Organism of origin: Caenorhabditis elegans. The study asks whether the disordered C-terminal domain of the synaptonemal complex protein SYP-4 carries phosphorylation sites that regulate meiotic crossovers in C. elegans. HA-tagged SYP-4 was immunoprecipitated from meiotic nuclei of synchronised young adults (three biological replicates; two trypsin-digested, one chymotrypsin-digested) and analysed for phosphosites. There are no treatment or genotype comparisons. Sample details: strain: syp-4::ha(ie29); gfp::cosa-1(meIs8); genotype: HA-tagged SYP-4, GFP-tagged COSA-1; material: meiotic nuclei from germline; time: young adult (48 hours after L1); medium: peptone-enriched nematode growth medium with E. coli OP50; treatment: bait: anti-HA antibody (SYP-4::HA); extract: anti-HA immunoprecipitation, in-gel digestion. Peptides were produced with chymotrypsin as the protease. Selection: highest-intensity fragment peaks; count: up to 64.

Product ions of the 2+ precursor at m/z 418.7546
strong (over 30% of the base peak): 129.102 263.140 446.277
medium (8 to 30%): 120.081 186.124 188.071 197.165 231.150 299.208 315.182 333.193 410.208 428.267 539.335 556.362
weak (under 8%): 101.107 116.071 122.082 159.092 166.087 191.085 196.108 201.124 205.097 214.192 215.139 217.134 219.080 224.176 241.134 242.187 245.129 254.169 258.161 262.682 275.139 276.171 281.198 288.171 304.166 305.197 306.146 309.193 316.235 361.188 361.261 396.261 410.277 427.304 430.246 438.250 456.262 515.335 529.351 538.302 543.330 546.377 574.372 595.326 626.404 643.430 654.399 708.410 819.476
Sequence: KIGKFPF (99%)
Matched intensity: 52%; Bonds covered: 6 of 6; Source protein: Dihydrolipoyl dehydrogenase, mitochondrial (dld-1, O17953); Residues: 402-408; Measured neutral mass: 835.495 Da
Labelled peaks:
| m/z | ion |
|---|---|
| 101.107 | a1 |
| 120.081 | imm F |
| 166.087 | y1 |
| 214.192 | a2 |
| 224.176 | b2-H2O |
| 242.187 | b2 |
| 245.129 | y2-H2O |
| 263.140 | y2 |
| 281.198 | b3-H2O |
| 299.208 | b3 |
| 333.193 | internal GKF |
| 410.208 | y3 |
| 410.277 | b4-NH3 |
| 427.304 | b4 |
| 430.246 | internal GKFP |
| 446.277 | internal IGKF |
| 538.302 | y4 |
| 546.377 | a5 |
| 556.362 | b5-H2O |
| 574.372 | b5 |
| 595.326 | y5 |
| 654.399 | b6-NH3 |
| 708.410 | y6 |